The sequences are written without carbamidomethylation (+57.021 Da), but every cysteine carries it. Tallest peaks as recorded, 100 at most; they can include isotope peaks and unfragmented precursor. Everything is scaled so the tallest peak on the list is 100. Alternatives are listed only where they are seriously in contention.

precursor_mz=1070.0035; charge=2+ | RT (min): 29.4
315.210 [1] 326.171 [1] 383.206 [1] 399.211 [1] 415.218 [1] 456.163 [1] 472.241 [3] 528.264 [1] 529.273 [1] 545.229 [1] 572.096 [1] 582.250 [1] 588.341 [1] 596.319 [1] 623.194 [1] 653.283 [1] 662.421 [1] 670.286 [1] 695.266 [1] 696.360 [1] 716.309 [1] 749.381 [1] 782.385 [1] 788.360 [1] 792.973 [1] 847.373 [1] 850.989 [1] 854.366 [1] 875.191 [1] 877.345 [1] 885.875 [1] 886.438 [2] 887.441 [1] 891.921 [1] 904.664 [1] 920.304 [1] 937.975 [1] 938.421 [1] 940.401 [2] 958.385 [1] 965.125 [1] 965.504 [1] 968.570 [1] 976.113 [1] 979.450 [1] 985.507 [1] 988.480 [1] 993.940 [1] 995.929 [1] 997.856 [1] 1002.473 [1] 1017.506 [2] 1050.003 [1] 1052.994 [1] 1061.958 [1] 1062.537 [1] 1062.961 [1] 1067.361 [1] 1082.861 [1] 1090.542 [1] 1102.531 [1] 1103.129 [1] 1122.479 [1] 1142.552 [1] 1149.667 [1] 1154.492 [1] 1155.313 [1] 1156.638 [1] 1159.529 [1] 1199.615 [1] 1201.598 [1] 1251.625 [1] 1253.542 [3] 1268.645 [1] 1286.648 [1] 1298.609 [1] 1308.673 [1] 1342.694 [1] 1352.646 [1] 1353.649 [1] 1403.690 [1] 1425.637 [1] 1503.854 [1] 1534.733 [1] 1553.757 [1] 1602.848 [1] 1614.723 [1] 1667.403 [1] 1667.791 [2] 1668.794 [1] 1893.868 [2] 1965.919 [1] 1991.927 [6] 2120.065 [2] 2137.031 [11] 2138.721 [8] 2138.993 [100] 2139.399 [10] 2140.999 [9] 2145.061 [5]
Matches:
  TPEVTCVVVDVSHEDPEVQ (confidence 90%)
Calculated monoisotopic mass: 2137.9838 Da
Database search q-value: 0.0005
Fragment ions: 472.241 [y4] | 528.264 [b5] | 670.286 [b6-H2O] | 716.309 [y6] | 886.438 [b8] | 887.441 [b8 iso1] | 938.421 [b17-H2O^2] | 940.401 [y8] | 985.507 [b9] | 1154.492 [y10] | 1199.615 [b11] | 1253.542 [y11] | 1268.645 [b12-H2O] | 1286.648 [b12] | 1352.646 [y12] | 1353.649 [y12 iso1] | 1534.733 [b14-H2O] | 1667.791 [b15] | 1668.794 [b15 iso1] | 1893.868 [b17] | 2138.993 [prec]

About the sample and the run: This sample is of Homo sapiens origin. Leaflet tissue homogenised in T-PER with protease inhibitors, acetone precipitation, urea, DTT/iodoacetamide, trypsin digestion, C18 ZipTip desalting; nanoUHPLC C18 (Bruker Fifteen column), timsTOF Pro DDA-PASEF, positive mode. Enzyme used for proteolysis: trypsin.